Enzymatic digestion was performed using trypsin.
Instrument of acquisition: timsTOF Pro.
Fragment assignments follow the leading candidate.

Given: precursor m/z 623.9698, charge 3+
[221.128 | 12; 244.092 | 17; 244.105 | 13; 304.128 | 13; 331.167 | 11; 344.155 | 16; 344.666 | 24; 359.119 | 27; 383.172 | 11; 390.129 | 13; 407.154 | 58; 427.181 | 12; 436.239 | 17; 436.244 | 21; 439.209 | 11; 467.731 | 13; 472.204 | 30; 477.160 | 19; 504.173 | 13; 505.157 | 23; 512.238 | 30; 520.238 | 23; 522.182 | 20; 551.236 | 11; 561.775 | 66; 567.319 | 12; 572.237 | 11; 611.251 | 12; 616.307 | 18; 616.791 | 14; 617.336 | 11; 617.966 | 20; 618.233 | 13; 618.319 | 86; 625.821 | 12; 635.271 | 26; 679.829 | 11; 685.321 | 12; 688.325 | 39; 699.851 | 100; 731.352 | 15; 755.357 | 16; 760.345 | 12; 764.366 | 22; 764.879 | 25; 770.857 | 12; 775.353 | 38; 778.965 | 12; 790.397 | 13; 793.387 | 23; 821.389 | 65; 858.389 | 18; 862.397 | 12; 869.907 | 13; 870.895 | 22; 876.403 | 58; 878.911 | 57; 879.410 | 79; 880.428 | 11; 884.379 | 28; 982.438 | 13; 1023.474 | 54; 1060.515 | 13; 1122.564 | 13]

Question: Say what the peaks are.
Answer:
244.09 int. NE
344.67 y6^2
359.12 int. DNE
407.15 int. NEY
436.24 y4
472.20 b4
512.24 y9^2
520.24 int. NEYL
522.18 int. DNEY
561.78 y10^2
617.97 p-H2O^3
618.23 b5-NH3
618.32 y11^2
635.27 b5
688.33 y6
699.85 y12^2
755.36 y13-H2O^2
764.37 y13^2
775.35 y7
821.39 y14^2
858.39 y8-H2O
862.40 b15^2
869.91 y15-H2O^2
876.40 y8
878.91 y15^2
879.41 y15^2 13C
1023.47 y9
1122.56 y10

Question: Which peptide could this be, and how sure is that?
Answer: LDNEYLVFTSHDTSTK
Estimated confidence: confident, 99%

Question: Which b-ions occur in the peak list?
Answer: b4, b5 and b15.

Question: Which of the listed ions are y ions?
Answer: y4, y6, y7, y8, y9, y10, y11, y12, y13, y14 and y15.